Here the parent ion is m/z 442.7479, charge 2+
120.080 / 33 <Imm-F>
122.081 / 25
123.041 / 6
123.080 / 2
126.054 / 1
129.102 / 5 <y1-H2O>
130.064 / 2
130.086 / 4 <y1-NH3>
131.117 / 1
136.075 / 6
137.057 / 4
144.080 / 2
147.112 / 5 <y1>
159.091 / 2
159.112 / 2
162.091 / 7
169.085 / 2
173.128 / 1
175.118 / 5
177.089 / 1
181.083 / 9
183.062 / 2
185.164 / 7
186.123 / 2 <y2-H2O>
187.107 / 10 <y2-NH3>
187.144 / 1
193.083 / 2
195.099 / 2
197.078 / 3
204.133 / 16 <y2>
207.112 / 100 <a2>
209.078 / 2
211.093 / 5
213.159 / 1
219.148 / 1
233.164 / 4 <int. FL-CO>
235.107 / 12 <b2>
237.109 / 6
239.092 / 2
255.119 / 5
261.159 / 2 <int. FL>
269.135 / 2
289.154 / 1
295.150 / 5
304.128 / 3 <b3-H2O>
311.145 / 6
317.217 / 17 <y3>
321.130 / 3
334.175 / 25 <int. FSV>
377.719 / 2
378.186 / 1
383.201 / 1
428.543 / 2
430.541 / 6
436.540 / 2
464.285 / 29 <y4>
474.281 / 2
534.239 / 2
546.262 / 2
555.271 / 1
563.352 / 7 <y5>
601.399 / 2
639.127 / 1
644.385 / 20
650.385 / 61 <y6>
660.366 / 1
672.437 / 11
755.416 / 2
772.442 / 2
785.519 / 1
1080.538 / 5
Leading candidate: SFSVFLGK
Confidence: very strong, 99%
Modifications: none
Monoisotopic mass: 883.4804 Da
Precursor mass error: +1.0 ppm
Bond coverage: 6 of 7
Precursor neutral mass: 883.481 Da
Order not shown by the fragments: S1-F2

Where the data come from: The sample was prepared from Arabidopsis thaliana. Digestion of the proteins employed trypsin. Spectra from Q Exactive. Multiply charged fragments may be listed at their singly charged m/z, since the data were charge-deconvoluted.